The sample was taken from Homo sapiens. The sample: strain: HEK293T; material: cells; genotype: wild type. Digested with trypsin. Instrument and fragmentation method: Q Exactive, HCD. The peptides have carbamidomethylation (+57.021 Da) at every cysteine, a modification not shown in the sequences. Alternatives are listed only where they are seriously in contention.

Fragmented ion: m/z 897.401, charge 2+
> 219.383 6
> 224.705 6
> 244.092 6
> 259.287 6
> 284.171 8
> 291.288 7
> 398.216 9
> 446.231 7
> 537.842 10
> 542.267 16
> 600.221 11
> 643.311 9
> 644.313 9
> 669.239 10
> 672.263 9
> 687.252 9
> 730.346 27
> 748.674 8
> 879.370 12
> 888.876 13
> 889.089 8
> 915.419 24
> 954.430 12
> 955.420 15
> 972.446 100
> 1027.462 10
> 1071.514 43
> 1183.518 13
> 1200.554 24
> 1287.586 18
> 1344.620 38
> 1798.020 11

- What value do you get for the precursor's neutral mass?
  It comes to 1792.787 Da, via (m/z − 1.00728) × 2.

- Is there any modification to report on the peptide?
  Nope.

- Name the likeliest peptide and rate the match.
  SSSSTGSEVGGQSTGSNHK (confident, 99%)

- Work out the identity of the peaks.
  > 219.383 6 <n/a>
> 224.705 6 <n/a>
> 244.092 6 <b3-18>
> 259.287 6 <n/a>
> 284.171 8 <y2>
> 291.288 7 <n/a>
> 398.216 9 <y3>
> 446.231 7 <n/a>
> 537.842 10 <n/a>
> 542.267 16 <y5>
> 600.221 11 <n/a>
> 643.311 9 <y6>
> 644.313 9 <n/a>
> 669.239 10 <n/a>
> 672.263 9 <n/a>
> 687.252 9 <n/a>
> 730.346 27 <y7>
> 748.674 8 <n/a>
> 879.370 12 <b10>
> 888.876 13 <precursor-17^2>
> 889.089 8 <n/a>
> 915.419 24 <y9>
> 954.430 12 <y10-18>
> 955.420 15 <y10-17>
> 972.446 100 <y10>
> 1027.462 10 <n/a>
> 1071.514 43 <y11>
> 1183.518 13 <y12-17>
> 1200.554 24 <y12>
> 1287.586 18 <y13>
> 1344.620 38 <y14>
> 1798.020 11 <n/a>

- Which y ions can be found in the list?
  y2, y3, y5, y6, y7, y9, y10, y11, y12, y13 and y14.